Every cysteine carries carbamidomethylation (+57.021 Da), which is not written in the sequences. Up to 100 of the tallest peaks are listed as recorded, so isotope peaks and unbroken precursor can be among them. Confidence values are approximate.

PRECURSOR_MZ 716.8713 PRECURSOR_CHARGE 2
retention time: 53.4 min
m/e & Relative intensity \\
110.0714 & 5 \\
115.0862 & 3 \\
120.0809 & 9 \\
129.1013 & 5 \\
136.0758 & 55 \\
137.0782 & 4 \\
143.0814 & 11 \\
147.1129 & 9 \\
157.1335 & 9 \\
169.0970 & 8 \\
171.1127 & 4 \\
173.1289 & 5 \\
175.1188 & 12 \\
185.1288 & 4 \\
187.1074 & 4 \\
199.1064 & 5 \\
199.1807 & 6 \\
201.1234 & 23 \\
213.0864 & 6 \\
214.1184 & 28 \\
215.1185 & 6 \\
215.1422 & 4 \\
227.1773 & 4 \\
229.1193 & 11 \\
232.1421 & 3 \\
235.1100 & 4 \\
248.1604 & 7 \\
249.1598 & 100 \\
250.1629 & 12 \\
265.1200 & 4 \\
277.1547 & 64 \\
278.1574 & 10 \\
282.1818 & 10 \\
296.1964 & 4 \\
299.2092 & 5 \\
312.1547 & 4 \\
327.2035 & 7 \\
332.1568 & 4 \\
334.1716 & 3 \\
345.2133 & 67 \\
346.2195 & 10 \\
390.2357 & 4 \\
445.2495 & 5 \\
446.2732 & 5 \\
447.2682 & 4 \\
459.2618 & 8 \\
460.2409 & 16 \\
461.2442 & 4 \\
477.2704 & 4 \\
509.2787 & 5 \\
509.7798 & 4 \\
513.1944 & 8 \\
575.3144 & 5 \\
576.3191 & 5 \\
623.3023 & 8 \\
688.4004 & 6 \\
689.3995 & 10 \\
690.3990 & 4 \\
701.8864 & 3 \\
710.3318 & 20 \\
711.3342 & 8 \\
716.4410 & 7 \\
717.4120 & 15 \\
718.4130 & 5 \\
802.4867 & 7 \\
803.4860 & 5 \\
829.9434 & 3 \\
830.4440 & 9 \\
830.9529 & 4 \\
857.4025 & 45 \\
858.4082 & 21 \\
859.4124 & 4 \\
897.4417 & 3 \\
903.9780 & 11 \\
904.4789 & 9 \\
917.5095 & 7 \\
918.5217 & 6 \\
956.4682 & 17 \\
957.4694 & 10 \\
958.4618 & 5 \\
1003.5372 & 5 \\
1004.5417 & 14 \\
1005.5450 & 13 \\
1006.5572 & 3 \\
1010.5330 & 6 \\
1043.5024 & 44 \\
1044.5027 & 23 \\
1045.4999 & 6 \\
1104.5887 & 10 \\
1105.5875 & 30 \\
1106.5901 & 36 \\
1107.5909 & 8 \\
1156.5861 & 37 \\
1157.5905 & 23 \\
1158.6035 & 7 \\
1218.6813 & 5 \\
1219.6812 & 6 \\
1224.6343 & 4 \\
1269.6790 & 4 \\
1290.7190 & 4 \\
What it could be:
1. YLLSVFSYDPTK [99%]
Mods: none; Chemical formula: C69H101N13O20; Calculated mass: 1431.7286 Da; Matched intensity: 63%; Backbone bonds with an ion: 11 of 11; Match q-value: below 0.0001; Species: Bos taurus; Measured neutral mass: 1431.728 Da
What each peak is:
120.0809  F immonium
129.1013  y1-H2O+
136.0758  Y immonium
137.0782  Y immonium isotope
147.1129  y1+
169.0970  SV-H2O internal
171.1127  PT-CO internal
173.1289  LS-CO internal
187.1074  SV internal
199.1064  PT internal
199.1807  LL-CO internal
201.1234  LS internal
213.0864  DP internal
227.1773  LL internal
248.1604  y2+
249.1598  a2+
250.1629  a2+ isotope
277.1547  b2+
278.1574  b2+ isotope
327.2035  y3-H2O+
345.2133  y3+
346.2195  y3+ isotope
390.2357  b3+
459.2618  b4-H2O+
460.2409  y4+
461.2442  y4+ isotope
477.2704  b4+
513.1944  FSYD internal
623.3023  y5+
710.3318  y6+
711.3342  y6+ isotope
857.4025  y7+
858.4082  y7+ isotope
859.4124  y7+ 2nd isotope
956.4682  y8+
957.4694  y8+ isotope
1043.5024  y9+
1044.5027  y9+ isotope
1045.4999  y9+ 2nd isotope
1156.5861  y10+
1157.5905  y10+ isotope
1158.6035  y10+ 2nd isotope
1269.6790  y11+
Probable co-eluting peptide: AAAITSDILETLGR, 2+, precursor 715.90. Ions: b2+ 143.0814, y1+ 175.1188, b3+ 214.1184, y2+ 232.1421, y4+ 446.2732, y5+ 575.3144, y6+ 688.4004, y9+ 1003.5372, y10+ 1104.5887

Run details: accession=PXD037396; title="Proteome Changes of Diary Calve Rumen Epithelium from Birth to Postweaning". Sample: Bos taurus. Peptides were generated by digestion with trypsin. Instrument = Q Exactive HF; fragmentation = HCD.